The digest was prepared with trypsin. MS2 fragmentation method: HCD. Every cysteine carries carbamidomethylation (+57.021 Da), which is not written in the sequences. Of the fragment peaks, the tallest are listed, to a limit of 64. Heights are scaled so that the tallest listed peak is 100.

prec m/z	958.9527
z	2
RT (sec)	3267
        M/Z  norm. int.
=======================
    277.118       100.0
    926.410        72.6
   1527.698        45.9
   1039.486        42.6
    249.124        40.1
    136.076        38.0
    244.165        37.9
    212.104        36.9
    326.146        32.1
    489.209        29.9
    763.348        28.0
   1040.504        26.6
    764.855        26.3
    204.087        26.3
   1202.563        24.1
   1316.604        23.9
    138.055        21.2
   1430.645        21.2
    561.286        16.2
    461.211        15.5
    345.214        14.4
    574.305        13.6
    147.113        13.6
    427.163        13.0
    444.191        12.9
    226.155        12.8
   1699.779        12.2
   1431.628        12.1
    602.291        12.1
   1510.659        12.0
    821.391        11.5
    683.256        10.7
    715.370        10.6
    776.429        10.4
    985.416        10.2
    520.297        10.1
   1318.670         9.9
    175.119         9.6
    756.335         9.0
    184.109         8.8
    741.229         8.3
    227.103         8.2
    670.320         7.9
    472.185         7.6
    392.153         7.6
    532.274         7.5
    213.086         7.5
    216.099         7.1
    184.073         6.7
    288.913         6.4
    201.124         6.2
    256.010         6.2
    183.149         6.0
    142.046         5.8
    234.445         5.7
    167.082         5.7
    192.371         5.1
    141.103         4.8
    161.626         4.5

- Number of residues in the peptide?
  A total of 16 residues.

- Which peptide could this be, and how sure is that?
  FELPNNYIYSDTDTPK
Assignment confidence: 0.99
Lower-ranked matches: none

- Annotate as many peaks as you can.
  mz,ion
136.08,Imm-Y
147.11,y1
184.11,internal PN-CO
212.10,internal PN
226.16,y2-H2O
244.17,y2
249.12,a2
277.12,b2
326.15,internal PNN
345.21,y3
489.21,internal PNNY
561.29,y5
602.29,internal PNNYI
763.35,y7
926.41,y8
1039.49,y9
1202.56,y10
1316.60,y11
1430.65,y12
1510.66,y13-NH3
1527.70,y13

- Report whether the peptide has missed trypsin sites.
  No missed cleavages.